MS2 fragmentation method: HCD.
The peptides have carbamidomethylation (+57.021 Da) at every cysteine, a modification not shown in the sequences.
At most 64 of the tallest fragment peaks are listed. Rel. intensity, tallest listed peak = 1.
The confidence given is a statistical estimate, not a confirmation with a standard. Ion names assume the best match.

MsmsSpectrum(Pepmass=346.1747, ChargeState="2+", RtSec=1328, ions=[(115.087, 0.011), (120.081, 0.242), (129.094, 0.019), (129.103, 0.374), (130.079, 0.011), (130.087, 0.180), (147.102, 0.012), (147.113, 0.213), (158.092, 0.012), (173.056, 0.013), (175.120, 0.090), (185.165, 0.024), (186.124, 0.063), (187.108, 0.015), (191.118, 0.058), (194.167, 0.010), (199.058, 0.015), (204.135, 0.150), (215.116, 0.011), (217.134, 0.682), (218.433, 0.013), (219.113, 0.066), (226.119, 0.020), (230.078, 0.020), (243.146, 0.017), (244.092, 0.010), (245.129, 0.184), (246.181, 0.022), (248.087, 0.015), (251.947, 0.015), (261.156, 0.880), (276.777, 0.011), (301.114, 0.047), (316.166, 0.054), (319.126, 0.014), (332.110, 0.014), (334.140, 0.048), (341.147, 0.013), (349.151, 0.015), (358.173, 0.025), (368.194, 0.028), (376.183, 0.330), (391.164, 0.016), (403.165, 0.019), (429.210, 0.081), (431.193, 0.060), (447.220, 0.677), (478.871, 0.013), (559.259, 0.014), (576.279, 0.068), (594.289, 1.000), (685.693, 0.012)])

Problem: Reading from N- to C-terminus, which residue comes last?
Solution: K, that is, lysine.

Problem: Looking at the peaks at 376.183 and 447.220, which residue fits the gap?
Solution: Gap 71.037: alanine (A), residue mass 71.037.

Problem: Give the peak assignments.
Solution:
y1+: 147.113
y2+: 204.135
y3+: 261.156
y4+: 376.183
y5+: 447.220
y6+: 594.289
b2+: 245.129
b3+: 316.166
b4+: 431.193
y1-H2O+: 129.103
y1-NH3+: 130.087
y2-H2O+: 186.124
y2-NH3+: 187.108
y3-H2O+: 243.146
y4-H2O+: 358.173
y5-H2O+: 429.210
y6-H2O+: 576.279
a2+: 217.134
int DG: 173.056
int FA-CO: 191.118
int FA: 219.113
int DGG: 230.078
int ADG: 244.092
int ADGG: 301.114
int FAD: 334.140
int FADG: 391.164
immonium F: 120.081

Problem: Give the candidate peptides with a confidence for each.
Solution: PFADGGK (confidence 0.99)

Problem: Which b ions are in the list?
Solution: b2, b3 and b4.

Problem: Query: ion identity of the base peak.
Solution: That peak, m/z 594.289, is y6+: the last 6 residues (FADGGK), charge 1+.

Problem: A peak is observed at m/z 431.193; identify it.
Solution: m/z 431.193 is due to b4+, that is, the first 4 residues (PFAD), charge 1+.

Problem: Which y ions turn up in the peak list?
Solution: y1, y2, y3, y4, y5 and y6.